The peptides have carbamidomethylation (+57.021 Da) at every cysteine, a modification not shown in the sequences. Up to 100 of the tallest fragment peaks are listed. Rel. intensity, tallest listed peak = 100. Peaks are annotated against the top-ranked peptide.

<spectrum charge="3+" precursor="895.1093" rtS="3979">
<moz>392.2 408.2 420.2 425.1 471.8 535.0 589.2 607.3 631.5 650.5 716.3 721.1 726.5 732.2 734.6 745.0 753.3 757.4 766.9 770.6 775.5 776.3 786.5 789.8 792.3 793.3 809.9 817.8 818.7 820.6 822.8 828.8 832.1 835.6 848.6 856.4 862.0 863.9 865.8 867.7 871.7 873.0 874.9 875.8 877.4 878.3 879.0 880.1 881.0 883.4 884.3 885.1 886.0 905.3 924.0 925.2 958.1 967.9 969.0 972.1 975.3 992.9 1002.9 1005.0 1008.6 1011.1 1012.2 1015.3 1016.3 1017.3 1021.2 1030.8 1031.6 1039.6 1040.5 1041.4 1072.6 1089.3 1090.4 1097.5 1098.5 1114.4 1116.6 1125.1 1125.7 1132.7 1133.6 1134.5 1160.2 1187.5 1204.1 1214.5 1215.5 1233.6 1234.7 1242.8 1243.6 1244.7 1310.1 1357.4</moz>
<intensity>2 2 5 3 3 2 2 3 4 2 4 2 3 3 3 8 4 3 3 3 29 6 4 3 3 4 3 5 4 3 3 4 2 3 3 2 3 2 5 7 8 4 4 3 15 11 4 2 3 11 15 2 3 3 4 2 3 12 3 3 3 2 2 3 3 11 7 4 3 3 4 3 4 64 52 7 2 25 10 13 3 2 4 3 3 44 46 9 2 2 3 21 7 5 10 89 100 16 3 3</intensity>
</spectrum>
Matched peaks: 607.3 (y5), 1133.6 (y10), 967.9 (y17(2+)), 1011.1 (y18(2+) +S), 1039.6 (y19(2+) +G), 1089.3 (y20(2+) +V), 1132.7 (y21(2+) +S), 1214.5 (y22(2+) +Y), 1242.8 (y23(2+) +G), 420.2 (b4), 1243.6 (y11-H2O), 775.5 (y7-NH3 or b15(2+)), 1134.5 (y10 M+1), 1244.7 (y11-H2O M+1)
Match: AQGYSVGSSLVEEDKLDLANSLMEK, very strong, 99%
Precursor error: +0.1 ppm | Cleavages seen: 9 of 24 | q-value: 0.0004

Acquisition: Enzymatic digestion was performed using trypsin. The spectra were recorded with CID fragmentation. Fragment m/z values are accurate only to about 0.5.